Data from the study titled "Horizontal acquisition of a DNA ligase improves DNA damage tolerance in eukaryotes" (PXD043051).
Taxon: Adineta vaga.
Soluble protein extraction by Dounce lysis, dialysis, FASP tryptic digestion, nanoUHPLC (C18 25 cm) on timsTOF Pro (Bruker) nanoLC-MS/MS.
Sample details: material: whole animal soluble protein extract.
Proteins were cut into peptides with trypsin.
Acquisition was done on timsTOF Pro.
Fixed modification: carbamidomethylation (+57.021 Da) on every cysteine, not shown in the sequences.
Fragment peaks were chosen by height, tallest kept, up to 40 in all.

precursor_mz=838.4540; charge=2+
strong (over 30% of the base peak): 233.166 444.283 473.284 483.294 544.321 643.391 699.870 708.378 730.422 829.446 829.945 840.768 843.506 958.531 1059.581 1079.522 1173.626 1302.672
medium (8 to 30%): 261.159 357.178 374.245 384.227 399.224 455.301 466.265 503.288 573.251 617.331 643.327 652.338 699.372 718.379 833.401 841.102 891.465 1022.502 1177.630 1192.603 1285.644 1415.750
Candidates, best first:
* FIIENTDLSVANAIR - 99%
Formula: C74H122N20O24; Theoretical neutral mass: 1674.8941 Da; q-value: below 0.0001; Neutral mass: 1674.893 Da
Labelled peaks:
233.17  a2
261.16  b2
357.18  IEN internal
374.25  b3
473.28  y4
503.29  b4
544.32  y5
617.33  b5
643.33  y12-NH3^2
643.39  y6
699.37  y13-H2O^2
699.87  y13-NH3^2
708.38  y13^2
718.38  b6
730.42  y7
829.45  parent-H2O^2
829.95  parent-NH3^2
833.40  b7
843.51  y8
958.53  y9
1059.58  y10
1173.63  y11
1285.64  y12-NH3
1302.67  y12
1415.75  y13